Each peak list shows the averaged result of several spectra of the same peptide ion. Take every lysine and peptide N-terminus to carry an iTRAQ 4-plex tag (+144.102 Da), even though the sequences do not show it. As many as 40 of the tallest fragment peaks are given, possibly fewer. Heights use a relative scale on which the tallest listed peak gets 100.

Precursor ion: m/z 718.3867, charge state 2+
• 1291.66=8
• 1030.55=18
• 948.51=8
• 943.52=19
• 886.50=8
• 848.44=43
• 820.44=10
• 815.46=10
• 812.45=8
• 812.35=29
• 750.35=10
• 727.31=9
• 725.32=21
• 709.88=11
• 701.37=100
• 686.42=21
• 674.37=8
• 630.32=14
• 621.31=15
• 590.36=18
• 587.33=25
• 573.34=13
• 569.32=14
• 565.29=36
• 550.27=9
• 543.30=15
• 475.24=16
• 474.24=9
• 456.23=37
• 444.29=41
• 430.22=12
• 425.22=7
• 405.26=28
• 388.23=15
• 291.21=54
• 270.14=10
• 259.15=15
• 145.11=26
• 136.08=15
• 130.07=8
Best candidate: NFSGAELEGLVR - 99%
PTMs: only the fixed ones | Calculated monoisotopic mass: 1434.7589 Da | Backbone bonds with an ion: 8 of 11 | Order taken from the database: G9-R12
Peak identities: cleaved tag (145.11), b(1) (259.15), y(4) (444.29), b(3)-H2O (475.24), b(4) (550.27), y(5) (573.34), b(5) (621.31), y(6) (686.42), precursor-NH3++ (709.88), b(6) (750.35), y(7) (815.46), y(8) (886.50), y(9) (943.52), y(10) (1030.55)

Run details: The sample was taken from Plasmodium falciparum. Fragmentation technique: HCD.